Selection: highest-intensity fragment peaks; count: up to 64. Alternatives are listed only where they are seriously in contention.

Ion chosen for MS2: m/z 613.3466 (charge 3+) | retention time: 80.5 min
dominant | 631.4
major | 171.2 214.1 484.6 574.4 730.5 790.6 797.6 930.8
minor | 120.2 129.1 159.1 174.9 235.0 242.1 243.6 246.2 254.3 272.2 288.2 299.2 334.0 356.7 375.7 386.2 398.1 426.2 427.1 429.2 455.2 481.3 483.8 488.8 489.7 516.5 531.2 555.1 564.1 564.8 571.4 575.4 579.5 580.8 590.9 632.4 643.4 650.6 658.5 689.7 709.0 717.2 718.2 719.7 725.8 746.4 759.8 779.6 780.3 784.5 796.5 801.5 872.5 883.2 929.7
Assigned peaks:
y6: 574.4
y7: 631.4
y8: 730.5
y9: 801.5
y10: 872.5
b1: 129.1
b3: 299.2
b10: 796.5
b11²⁺: 455.2
b12²⁺: 483.8
b14²⁺: 555.1
y4-H2O: 386.2
y9-NH3: 784.5
b18-H2O²⁺: 709.0
y2-H2O or a2: 214.1
y6 isotope: 575.4
y7 isotope: 632.4
Best match: (cam)-ALGGAALGAGLGAAVGGLATGR
Estimated probability: 80%
Competing matches: none
Observed mass: 1837.018 Da

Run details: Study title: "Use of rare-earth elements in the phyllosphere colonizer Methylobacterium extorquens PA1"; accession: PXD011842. Source species: Methylorubrum extorquens PA1. Conditions of this sample: strain: PA1; material: bacterial cells. Digestion: trypsin. Instrument = Orbitrap Fusion; fragmentation = HCD. Low-resolution MS/MS; allow 0.5 m/z on fragment masses.